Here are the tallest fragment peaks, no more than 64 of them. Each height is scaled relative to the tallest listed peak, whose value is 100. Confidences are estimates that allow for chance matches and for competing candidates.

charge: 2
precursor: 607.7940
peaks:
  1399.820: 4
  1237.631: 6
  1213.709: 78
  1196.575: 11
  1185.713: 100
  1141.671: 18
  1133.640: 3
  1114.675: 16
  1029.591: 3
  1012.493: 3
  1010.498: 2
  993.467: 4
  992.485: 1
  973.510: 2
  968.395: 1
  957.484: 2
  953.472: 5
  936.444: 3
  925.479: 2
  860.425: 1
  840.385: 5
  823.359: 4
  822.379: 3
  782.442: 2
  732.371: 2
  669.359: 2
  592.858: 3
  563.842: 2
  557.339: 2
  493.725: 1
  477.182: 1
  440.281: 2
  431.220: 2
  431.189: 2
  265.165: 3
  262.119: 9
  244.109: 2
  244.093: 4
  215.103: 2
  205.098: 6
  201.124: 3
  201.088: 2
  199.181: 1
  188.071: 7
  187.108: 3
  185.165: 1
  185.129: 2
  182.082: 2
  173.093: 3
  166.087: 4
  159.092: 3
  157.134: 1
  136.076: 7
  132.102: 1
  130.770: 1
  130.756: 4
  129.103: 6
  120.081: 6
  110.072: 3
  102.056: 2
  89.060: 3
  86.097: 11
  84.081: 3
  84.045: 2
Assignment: QEARPEEIGW
Certainty: 0.90
Matched intensity: 17%
Bond coverage: 4 of 9
Protein: Phosphatidylinositol 3-kinase regulatory subunit alpha (PIK3R1, P27986)
Species: Homo sapiens
Precursor neutral mass: 1213.573 Da
Annotated peaks:
84.05  imm(E-18)
86.10  imm(L/I)
102.06  imm(E)
159.09  imm(W)
205.10  y1
244.11  y2-18
262.12  y2
822.38  b7-18
823.36  b7-17
840.39  b7
925.48  a8
936.44  b8-17
953.47  b8
957.48  y8
992.49  b9-18
993.47  b9-17
1010.50  b9

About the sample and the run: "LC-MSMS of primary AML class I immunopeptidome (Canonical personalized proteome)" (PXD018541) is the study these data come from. The sample is from Homo sapiens. The sample: material: xenograft tumor from NSG mouse; clinical group: acute myeloid leukemia; extract: MHC class I peptides. Prep note: protease digestion skipped. The data come from Q Exactive HF.